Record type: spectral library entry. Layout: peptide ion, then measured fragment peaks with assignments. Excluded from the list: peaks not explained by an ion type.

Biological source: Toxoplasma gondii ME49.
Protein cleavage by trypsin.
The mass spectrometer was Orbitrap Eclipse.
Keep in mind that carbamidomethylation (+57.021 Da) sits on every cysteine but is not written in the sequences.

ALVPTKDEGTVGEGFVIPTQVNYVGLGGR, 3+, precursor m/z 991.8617
	(1260.670;100.0) y12+
	(1373.754;16.0) y13+
	(185.128;14.5) b2+
	(835.443;10.4) y8+
	(630.838;10.2) y12++
	(934.514;10.0) y9+
	(120.080;8.5) Imm-F
	(284.196;7.8) b3+
	(459.269;7.5) y5+
	(1354.679;5.7) b14+
	(1163.620;5.3) y11+
	(157.133;5.2) a2+
	(1472.819;4.6) y14+
	(1062.567;4.3) y10+
	(687.382;4.2) y13++
	(1111.597;4.2) b11+
	(558.333;4.1) y6+
	(327.165;3.8) PTQ internal
	(1243.650;3.6) y12-NH3+
	(721.399;3.5) y7+
	(1242.667;3.5) y12-H2O+
Confidence: firm